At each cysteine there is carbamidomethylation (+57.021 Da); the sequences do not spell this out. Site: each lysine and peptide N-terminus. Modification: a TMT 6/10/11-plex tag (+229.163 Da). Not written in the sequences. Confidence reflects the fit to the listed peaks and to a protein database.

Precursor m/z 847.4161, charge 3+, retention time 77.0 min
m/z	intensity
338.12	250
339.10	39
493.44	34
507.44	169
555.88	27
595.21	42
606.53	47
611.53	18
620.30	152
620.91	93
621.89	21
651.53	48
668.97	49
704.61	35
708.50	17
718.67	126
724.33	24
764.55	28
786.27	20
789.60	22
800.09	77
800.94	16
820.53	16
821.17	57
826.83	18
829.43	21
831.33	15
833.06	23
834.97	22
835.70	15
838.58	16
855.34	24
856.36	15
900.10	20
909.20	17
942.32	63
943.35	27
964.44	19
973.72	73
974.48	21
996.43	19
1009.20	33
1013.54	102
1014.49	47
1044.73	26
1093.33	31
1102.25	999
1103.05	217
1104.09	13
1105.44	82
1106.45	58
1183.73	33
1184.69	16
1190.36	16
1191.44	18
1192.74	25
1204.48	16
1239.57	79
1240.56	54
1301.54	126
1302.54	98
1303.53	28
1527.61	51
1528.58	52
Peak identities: y2 at 338.12, b8(2+) at 507.44, b9(2+) at 555.88, y5 at 595.21, b10(2+) at 620.30, y11(2+) at 651.53, b11(2+) at 668.97, b12(2+) at 718.67, y6 at 724.33, y13(2+) at 764.55, b13(2+) at 800.09, y7 at 855.34, y7 13C at 856.36, y8 at 942.32, y8 13C at 943.35, b16(2+) at 973.72, b17(2+) at 1009.20, b8 at 1013.54, b8 13C at 1014.49, b18(2+) at 1044.73, b19(2+) at 1102.25, y9 at 1105.44, y9 13C at 1106.45, b20(2+) at 1183.73, y10 at 1204.48, b10 at 1239.57, b10 13C at 1240.56, y11 at 1301.54, y11 13C at 1302.54, y13 at 1527.61, y13 13C at 1528.58
Call: RGPVSGTEPEPVYSMEAADYR - 99%
Modifications: only the fixed ones
Molecular formula: C107[13C]4H171N28[15N]O37S
Calculated mass: 2539.2216 Da
Error: +1.9 ppm
Cleavages seen: 13 of 20
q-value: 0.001
From protein: Src substrate cortactin (CTTN, Q14247)
Location: 434-454
Taxon: Homo sapiens
Observed mass: 2539.226 Da
Specificity: one end was not made by the enzyme

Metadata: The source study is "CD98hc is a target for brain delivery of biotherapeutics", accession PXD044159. Sample species: Homo sapiens. Enzyme: trypsin. Instrument and fragmentation method: Orbitrap Fusion, CID. The fragment scans are low resolution (about ±0.5 m/z).